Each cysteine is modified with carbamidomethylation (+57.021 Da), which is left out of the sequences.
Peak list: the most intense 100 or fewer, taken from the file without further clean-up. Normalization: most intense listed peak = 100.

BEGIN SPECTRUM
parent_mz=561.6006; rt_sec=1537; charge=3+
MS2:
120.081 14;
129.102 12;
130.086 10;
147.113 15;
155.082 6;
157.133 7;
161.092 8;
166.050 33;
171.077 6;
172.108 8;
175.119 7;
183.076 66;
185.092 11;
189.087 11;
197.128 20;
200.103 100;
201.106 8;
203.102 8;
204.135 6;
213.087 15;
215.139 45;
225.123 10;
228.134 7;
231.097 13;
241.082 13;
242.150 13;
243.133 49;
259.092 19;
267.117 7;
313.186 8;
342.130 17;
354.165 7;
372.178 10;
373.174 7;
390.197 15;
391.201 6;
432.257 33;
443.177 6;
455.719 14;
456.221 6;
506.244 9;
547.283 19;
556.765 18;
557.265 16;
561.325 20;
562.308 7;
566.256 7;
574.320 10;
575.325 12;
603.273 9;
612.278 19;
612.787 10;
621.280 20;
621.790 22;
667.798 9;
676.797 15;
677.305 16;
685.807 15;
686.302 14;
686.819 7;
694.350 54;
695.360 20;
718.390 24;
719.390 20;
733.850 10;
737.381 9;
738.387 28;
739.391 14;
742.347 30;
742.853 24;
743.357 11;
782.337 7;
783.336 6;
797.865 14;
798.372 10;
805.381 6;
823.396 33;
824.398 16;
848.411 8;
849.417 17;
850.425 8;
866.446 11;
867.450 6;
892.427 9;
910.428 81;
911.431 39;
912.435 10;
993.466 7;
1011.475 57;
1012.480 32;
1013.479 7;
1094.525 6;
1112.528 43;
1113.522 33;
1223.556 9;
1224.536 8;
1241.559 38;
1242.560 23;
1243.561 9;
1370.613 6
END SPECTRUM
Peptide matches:
  AQLEETTSEFDREK - 0.99
Calculated mass: 1681.7795 Da | Error: +0.3 ppm | Backbone bonds with an ion: 11 of 13 | Neutral mass: 1681.780 Da | Residues whose order the peaks leave open: A1-Q2, R12-E13
Peaks accounted for: 147.113: y_1 +K | 432.257: y_3 +RE | 547.283: y_4 +D | 694.350: y_5 +F | 823.396: y_6 +E | 910.428: y_7 +S | 455.719: y_7++ | 1011.475: y_8 +T | 506.244: y_8++ | 1112.528: y_9 +T | 556.765: y_9++ | 1241.559: y_10 +E | 621.280: y_10++ | 1370.613: y_11 +E | 685.807: y_11++ | 742.347: y_12++ +L | 200.103: b_2 +AQ | 313.186: b_3 +L | 129.102: y_1-H2O | 130.086: y_1-NH3 | 805.381: y_6-H2O | 892.427: y_7-H2O | 993.466: y_8-H2O | 1094.525: y_9-H2O | 1223.556: y_10-H2O | 1224.536: y_10-NH3 | 612.278: y_10-H2O++ | 676.797: y_11-H2O++ | 797.865: y_13-NH3++ | 183.076: b_2-NH3 | 172.108: a_2 | 161.092: internal-TS-CO | 171.077: internal-TS-H2O | 185.092: internal-TT-H2O | 189.087: internal-TS | 203.102: internal-TT | 213.087: internal-ET-H2O | 215.139: internal-LE-CO | 225.123: internal-LE-H2O | 231.097: internal-ET | 241.082: internal-EE-H2O | 242.150: internal-QL | 243.133: internal-LE | 259.092: internal-EE | 354.165: internal-LEE-H2O | 372.178: internal-LEE | 120.081: immonium F | 201.106: b_2 isotope | 456.221: y_7++ isotope | 557.265: y_9++ isotope | 695.360: y_5 isotope | 742.853: y_12++ isotope | 743.357: y_12++ 2nd isotope | 798.372: y_13-NH3++ isotope | 824.398: y_6 isotope | 911.431: y_7 isotope | 912.435: y_7 2nd isotope | 1012.480: y_8 isotope | 1013.479: y_8 2nd isotope | 1113.522: y_9 isotope | 1242.560: y_10 isotope | 1243.561: y_10 2nd isotope

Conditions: Protease for the digest: trypsin. Measured on Q Exactive HF (HCD).